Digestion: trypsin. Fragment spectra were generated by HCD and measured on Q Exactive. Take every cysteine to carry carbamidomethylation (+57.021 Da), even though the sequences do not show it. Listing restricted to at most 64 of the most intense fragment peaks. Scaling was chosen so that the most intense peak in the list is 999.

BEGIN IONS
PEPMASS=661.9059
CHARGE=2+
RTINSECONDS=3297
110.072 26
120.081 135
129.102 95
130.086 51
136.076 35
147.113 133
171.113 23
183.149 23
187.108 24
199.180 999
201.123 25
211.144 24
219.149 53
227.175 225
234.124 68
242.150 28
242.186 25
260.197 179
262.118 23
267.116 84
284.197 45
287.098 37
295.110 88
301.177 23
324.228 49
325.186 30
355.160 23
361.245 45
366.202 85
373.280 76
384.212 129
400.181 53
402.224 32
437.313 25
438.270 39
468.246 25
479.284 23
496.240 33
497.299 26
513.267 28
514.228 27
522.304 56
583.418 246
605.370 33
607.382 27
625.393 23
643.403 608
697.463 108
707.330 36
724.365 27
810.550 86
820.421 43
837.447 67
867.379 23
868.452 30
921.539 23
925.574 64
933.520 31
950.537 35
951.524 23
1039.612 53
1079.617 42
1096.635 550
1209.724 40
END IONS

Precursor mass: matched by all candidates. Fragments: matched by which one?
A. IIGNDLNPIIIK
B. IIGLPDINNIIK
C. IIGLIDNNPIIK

A; IIGNDLNPIIIK. In terms of matched b and y ions, the counts are 16 for A, 10 for B and 11 for C.

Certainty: 99%
Peaks accounted for: y1-18 129.102, y1-17 130.086, y1 147.113, int(IG) 171.113, int(PI-28) 183.149, a2 199.180, int(PI) 211.144, b2 227.175, y2-18 242.186, y2 260.197, b3 284.197, int(GND) 287.098, int(PII) 324.228, int(LNP) 325.186, y3 373.280, int(IGND) 400.181, int(PIII) 437.313, int(LNPI) 438.270, b5-17 496.240, b5 513.267, y5 583.418, y11(2+) 605.370, y6 697.463, y7 810.550, b8-17 820.421, b8 837.447, y8 925.574, b9 950.537, y9 1039.612, y10-17 1079.617, y10 1096.635, y11 1209.724